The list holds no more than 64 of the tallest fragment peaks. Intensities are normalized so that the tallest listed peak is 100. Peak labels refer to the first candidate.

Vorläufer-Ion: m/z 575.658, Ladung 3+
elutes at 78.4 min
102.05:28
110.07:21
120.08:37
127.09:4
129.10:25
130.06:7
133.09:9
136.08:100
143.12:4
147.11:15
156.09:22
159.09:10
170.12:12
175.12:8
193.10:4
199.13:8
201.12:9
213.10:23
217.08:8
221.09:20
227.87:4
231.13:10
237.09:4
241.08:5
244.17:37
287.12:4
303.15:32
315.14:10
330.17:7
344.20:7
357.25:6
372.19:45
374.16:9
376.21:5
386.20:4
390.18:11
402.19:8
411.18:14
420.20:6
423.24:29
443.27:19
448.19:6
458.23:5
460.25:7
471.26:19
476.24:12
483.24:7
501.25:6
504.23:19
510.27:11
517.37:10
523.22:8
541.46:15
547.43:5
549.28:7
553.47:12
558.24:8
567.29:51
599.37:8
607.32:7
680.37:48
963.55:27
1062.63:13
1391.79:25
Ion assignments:
y1 147.11
y2 244.17
y3 357.25
y5 599.37
y8 963.55
y9 1062.63
y12 1391.79
b2 221.09
y1-H2O 129.10
a2 193.10
int(LSE) 330.17
immonium E 102.05
immonium H 110.07
immonium Y 136.08
Candidate: YGLSEIVNHLLELPK
Estimated confidence: very strong, 99%
Alternative assignments: none close
Modified residues: none | Formula: C80H129N19O23 | Calculated mass: 1723.9509 Da | Matched intensity: 34% | Precursor neutral mass: 1723.952 Da

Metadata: Protein digestion was performed with trypsin.